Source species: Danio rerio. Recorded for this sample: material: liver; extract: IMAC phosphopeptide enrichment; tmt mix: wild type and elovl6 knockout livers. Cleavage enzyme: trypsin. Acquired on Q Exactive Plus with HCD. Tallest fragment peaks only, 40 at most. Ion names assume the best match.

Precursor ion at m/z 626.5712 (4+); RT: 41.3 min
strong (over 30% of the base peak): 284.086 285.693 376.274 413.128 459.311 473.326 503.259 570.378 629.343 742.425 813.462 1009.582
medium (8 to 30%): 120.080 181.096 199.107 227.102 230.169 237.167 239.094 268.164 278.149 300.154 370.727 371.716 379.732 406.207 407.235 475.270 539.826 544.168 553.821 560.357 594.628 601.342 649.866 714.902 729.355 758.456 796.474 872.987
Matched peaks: 376.274 y1 +K[TMT6plex] | 473.326 y2 +P | 237.167 y2++ | 570.378 y3 +P | 285.693 y3++ | 796.474 y5 +PE | 475.270 b3 +[TMT6plex]-GST | 629.343 b5 +PG | 742.425 b6 +L | 813.462 b7 +A | 601.342 y9-H3PO4++ | 649.866 y10-H3PO4++ | 1009.582 b9-H3PO4 | 181.096 internal TP-H2O | 199.107 internal TP | 227.102 internal PE | 268.164 internal PGL | 230.169 cleaved tag
Possible peptides:
1) [TMT6plex]-GSTPGLALT[Phospho]PPPQT[Phospho]PEPPK[TMT6plex], 99%
Monoisotopic mass: 2502.2578 Da
Precursor error: -0.8 ppm
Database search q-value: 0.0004
Protein match: Uncharacterized protein isoform X1 (g3bp2b, A0AC58IJB4)
Species: Danio rerio